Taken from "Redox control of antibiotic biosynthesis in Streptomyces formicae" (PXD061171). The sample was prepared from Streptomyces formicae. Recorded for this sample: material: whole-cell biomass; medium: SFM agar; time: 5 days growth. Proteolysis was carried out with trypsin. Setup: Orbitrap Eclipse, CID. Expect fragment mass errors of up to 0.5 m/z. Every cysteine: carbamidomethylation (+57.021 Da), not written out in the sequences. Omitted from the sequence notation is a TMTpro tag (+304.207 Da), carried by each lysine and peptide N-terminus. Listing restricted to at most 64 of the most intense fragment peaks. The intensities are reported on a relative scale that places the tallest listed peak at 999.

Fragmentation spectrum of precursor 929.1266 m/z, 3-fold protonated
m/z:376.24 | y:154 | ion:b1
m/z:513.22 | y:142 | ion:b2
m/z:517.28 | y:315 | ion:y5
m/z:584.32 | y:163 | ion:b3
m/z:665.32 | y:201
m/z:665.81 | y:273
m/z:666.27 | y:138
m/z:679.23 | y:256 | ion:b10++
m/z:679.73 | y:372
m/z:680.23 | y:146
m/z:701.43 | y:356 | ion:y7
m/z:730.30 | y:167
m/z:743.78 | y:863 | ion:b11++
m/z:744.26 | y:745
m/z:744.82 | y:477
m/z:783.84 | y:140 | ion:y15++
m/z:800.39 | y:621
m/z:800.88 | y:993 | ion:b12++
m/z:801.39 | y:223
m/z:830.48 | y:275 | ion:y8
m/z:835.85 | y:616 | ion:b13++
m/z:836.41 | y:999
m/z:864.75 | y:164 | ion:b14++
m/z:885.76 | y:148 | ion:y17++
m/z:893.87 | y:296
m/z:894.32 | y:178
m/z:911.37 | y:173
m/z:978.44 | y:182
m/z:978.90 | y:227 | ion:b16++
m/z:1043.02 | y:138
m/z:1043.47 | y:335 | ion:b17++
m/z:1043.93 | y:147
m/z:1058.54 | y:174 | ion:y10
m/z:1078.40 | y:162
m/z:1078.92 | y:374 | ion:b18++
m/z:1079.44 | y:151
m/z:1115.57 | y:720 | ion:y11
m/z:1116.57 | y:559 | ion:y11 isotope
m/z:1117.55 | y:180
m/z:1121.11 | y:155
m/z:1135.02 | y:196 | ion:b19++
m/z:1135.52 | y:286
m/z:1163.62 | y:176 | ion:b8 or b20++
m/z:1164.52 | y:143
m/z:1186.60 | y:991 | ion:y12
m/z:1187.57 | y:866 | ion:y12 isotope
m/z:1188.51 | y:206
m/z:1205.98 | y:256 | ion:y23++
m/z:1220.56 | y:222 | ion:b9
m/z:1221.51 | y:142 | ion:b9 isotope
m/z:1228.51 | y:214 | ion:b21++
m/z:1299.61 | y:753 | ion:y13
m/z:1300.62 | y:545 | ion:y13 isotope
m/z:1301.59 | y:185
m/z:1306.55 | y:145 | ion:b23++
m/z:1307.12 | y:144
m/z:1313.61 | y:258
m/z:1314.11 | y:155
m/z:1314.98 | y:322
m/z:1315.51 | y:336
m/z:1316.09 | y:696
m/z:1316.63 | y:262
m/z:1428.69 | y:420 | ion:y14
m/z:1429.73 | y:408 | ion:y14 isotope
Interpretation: AHASQGCFGHEIAGEVEAIGEGVR (confident, 99%)
Modifications: only the fixed ones
Theoretical neutral mass: 2784.3574 Da
Error: +0.2 ppm
Matched intensity: 57%
Source protein: Putative Zinc-containing dehydrogenase (KY5_6962, A0A291QJI8)
Precursor neutral mass: 2784.358 Da
Order taken from the database: S4-C7, F8-G9, E15-V16, G20-E21, G22-V23